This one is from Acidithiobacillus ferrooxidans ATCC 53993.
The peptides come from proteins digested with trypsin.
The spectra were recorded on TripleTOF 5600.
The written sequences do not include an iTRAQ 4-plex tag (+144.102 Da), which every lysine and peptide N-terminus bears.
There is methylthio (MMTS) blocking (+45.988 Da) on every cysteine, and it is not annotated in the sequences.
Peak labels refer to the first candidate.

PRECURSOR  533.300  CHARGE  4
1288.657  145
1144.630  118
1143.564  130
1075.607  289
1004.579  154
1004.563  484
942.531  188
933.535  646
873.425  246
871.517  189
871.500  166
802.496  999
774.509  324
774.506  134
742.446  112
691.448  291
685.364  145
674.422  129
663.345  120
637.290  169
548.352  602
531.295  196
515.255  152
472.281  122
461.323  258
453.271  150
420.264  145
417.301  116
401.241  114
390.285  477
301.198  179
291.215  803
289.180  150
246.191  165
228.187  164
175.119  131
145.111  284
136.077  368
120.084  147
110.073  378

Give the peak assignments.
291.215 = y1 +K, 390.285 = y2 +V, 461.323 = y3 +A, 548.352 = y4 +S, 802.496 = b5, 933.535 = b6 +M, 1004.579 = b7 +A, 1075.607 = b8 +A, 1144.630 = b9-H2O, 774.506 = a5, 136.077 = immonium Y, 145.111 = whole tag

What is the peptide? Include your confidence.
LKSGQMAASSGYLSAVK, probability 99%

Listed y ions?
y1, y2, y3 and y4.